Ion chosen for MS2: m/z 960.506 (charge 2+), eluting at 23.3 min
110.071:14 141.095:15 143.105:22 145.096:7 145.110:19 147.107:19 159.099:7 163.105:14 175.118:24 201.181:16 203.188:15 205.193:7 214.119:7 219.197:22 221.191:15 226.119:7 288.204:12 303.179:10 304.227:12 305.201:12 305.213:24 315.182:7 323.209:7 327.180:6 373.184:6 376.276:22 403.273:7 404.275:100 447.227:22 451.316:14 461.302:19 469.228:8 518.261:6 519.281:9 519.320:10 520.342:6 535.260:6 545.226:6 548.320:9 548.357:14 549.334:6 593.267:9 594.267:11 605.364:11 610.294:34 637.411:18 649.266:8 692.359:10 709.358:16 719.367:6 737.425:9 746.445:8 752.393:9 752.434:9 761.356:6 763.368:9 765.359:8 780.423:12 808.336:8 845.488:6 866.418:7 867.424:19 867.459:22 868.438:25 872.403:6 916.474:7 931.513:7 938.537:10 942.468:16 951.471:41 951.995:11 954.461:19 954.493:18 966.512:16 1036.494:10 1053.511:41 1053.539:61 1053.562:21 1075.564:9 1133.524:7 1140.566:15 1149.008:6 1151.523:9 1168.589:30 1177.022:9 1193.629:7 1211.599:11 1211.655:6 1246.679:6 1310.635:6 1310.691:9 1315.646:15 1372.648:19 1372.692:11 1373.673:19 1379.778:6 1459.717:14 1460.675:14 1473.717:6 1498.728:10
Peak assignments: {"175.118": "y1", "303.179": "y2", "447.227": "y4", "610.294": "y5", "709.358": "y6", "867.424": "y8", "954.461": "y9", "1053.539": "y10", "1315.646": "y12", "1372.648": "y13", "404.275": "b1", "461.302": "b2", "605.364": "b4", "752.434": "b5", "867.459": "b6", "966.512": "b7", "1053.562": "b8", "1140.566": "b9", "1211.599": "b10", "1310.691": "b11", "373.184": "y3-NH3", "593.267": "y5-NH3", "763.368": "y7-NH3", "469.228": "y9-NH3++", "1036.494": "y10-NH3", "518.261": "y10-H2O++", "1151.523": "y11-NH3", "1193.629": "b10-H2O", "520.342": "a3", "951.471": "precursor-H2O++", "951.995": "precursor-NH3++", "305.213": "tag ion"}
Proposed sequence: (itraq8)-VGSGFDVSSAVYGSQR (confidence 99%)
Formula: C76[13C]7H130N23[15N]O28; Theoretical neutral mass: 1918.9692 Da; Share of listed intensity explained: 44%; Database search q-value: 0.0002; Precursor neutral mass: 1918.997 Da; Order not fixed by the main ion series: G13-S14

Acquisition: The material is from Arachis hypogaea. Sample conditions: run type: fraction series; material: shell; extract: high-pH reversed-phase peptide fraction; itraq channels: mixed treatment conditions. Proteins were subjected to digestion with trypsin. The mass spectrometer used for acquisition was TripleTOF 5600.